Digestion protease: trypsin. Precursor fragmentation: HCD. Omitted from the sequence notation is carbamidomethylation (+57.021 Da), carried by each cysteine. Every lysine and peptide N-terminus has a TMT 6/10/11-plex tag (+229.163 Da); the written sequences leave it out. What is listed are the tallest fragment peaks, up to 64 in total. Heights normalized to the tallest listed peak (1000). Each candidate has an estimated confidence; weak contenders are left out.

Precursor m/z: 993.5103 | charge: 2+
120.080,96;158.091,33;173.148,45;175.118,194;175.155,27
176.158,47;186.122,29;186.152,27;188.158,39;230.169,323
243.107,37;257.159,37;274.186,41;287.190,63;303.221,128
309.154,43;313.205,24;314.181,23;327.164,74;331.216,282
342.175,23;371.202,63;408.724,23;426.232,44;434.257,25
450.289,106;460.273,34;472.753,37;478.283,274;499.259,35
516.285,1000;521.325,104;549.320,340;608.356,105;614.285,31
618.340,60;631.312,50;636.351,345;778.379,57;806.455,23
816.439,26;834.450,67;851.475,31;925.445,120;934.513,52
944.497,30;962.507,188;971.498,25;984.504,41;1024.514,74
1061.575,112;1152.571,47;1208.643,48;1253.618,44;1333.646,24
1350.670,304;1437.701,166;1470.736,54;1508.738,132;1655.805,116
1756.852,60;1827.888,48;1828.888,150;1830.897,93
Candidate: TFASPTQVFFDGANVR
Estimated confidence: very strong, 99%
Molecular formula: C88[13C]4H137N22[15N]O26; Calculated monoisotopic mass: 1985.0210 Da; Explained intensity: 87%; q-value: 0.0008; Cleavage: one end was not made by the enzyme; Order taken from the database: G12-N14
Assignments: 175.118 y(1); 274.186 y(2); 516.285 y(5); 631.312 y(6); 778.379 y(7); 925.445 y(8); 1024.514 y(9); 1152.571 y(10); 1253.618 y(11); 1350.670 y(12); 1437.701 y(13); 1508.738 y(14); 1655.805 y(15); 331.216 b(1); 478.283 b(2); 549.320 b(3); 636.351 b(4); 834.450 b(6); 962.507 b(7); 1061.575 b(8); 1208.643 b(9); 1470.736 b(11); 158.091 y(1)-NH3; 257.159 y(2)-NH3; 371.202 y(3)-NH3; 499.259 y(5)-NH3; 614.285 y(6)-NH3; 1333.646 y(12)-NH3; 460.273 b(2)-H2O; 618.340 b(4)-H2O; 816.439 b(6)-H2O; 944.497 b(7)-H2O; 303.221 a(1); 450.289 a(2); 521.325 a(3); 608.356 a(4); 806.455 a(6); 934.513 a(7); 984.504 p-H2O++; 243.107 internal-GAN; 309.154 internal-PTQ-H2O; 327.164 internal-PTQ; 342.175 internal-GANV; 426.232 internal-PTQV; 120.080 imm(F); 230.169 tag ion